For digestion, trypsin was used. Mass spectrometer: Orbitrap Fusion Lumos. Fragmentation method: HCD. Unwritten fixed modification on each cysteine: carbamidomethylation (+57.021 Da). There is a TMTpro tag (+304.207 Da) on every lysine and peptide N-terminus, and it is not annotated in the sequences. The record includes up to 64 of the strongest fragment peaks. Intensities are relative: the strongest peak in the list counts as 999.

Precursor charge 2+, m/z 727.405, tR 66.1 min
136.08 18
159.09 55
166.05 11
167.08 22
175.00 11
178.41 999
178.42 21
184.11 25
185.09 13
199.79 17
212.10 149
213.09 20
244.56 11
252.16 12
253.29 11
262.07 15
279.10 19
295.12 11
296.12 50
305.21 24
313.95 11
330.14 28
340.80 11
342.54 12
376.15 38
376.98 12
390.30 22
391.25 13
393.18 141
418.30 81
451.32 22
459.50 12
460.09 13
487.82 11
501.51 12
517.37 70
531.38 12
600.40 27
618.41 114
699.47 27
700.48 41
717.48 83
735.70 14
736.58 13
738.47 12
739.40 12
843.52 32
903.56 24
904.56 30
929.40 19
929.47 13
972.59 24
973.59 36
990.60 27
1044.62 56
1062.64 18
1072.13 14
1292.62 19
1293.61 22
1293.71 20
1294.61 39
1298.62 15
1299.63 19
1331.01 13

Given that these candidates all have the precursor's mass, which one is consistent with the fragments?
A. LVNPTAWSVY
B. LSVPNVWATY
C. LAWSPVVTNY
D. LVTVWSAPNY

Result: D, LVTVWSAPNY.

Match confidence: 99%
Fragment ions: {"296.12": "y2", "393.18": "y3", "418.30": "b1", "517.37": "b2", "618.41": "b3", "717.48": "b4", "903.56": "b5", "990.60": "b6", "279.10": "y2-17", "376.15": "y3-17", "600.40": "b3-18", "699.47": "b4-18", "972.59": "b6-18", "390.30": "a1", "136.08": "Y immonium", "159.09": "W immonium", "305.21": "cleaved tag"}